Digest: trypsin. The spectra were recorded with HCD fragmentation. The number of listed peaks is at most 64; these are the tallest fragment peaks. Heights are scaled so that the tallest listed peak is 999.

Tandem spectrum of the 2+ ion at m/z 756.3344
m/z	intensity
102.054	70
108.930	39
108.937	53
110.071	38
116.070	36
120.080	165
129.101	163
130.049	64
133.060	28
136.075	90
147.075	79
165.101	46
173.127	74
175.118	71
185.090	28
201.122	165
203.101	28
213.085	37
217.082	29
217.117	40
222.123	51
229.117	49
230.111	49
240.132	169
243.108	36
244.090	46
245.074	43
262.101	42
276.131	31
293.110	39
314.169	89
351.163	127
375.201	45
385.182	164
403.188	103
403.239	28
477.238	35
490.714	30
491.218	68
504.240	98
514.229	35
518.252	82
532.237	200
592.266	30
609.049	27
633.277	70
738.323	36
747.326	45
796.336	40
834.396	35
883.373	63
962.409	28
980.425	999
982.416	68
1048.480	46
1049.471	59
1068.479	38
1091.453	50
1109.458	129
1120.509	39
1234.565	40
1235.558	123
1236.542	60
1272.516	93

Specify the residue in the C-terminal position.
Arginine (R)

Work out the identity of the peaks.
[(102.05, "Imm-E"), (136.08, "Imm-Y"), (175.12, "y1"), (185.09, "internal PS"), (201.12, "internal VE-CO"), (222.12, "b2-H2O"), (229.12, "internal VE"), (240.13, "b2"), (293.11, "internal YE"), (375.20, "a3"), (385.18, "b3-H2O"), (403.19, "b3"), (490.71, "y8++"), (504.24, "a4"), (514.23, "b4-H2O"), (518.25, "y4"), (532.24, "b4"), (633.28, "y5"), (747.33, "precursor-H2O++"), (796.34, "y6"), (883.37, "y7"), (962.41, "y8-H2O"), (980.43, "y8"), (1091.45, "y9-H2O"), (1109.46, "y9"), (1272.52, "y10")]

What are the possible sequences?
1. (pyro)-QKYEPSYDDVER (99%)

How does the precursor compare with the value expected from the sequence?
theoretical_mz=756.3361; error=-2.2 ppm.